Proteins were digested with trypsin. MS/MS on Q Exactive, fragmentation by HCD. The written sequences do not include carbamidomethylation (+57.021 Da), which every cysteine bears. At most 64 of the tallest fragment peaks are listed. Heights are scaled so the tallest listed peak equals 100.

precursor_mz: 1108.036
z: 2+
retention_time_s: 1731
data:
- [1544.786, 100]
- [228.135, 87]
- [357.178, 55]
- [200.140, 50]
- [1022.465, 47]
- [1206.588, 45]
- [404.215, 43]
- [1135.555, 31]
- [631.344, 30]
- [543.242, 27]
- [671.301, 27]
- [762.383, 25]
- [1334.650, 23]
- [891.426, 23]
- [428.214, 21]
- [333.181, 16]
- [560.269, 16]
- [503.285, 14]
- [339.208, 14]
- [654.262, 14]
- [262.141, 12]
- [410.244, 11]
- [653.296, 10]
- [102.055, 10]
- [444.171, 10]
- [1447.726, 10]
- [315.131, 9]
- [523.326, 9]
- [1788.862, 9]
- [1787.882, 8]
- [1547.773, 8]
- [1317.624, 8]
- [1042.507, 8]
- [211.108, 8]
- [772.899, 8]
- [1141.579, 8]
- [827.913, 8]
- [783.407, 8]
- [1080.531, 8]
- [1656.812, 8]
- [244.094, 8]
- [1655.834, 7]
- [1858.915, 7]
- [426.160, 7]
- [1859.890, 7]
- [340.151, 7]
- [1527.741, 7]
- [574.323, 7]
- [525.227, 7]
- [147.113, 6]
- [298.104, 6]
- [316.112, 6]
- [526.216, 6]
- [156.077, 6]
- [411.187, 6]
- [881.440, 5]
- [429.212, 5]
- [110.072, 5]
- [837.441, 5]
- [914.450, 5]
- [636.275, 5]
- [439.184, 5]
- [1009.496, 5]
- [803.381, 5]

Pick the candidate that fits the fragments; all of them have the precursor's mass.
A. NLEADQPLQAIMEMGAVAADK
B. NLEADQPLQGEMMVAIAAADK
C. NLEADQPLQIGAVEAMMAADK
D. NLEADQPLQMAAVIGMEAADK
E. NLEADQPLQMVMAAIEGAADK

Candidate A, NLEADQPLQAIMEMGAVAADK. Matched b and y fragment ions: 26 for A, 18 for B, 18 for C, 18 for D and 18 for E.

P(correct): 90%
Annotated peaks:
  102.055 Imm-E
  147.113 y1
  200.140 a2
  211.108 b2-17
  228.135 b2
  244.094 int. DQ
  262.141 y2
  315.131 int. ADQ
  333.181 y3
  340.151 b3-17
  357.178 b3
  404.215 y4
  410.244 int. PLQA
  411.187 b4-17
  428.214 b4
  444.171 int. EADQ
  503.285 y5
  523.326 int. PLQAI
  525.227 b5-18
  526.216 b5-17
  543.242 b5
  574.323 y6
  631.344 y7
  653.296 b6-18
  671.301 b6
  762.383 y8
  772.899 y15^2
  827.913 y16-18^2
  881.440 b8
  891.426 y9
  1009.496 b9
  1022.465 y10
  1042.507 y20-17^2
  1080.531 b10
  1135.555 y11
  1206.588 y12
  1317.624 y13-17
  1334.650 y13
  1447.726 y14
  1544.786 y15
  1655.834 y16-17
  1787.882 y17
  1858.915 y18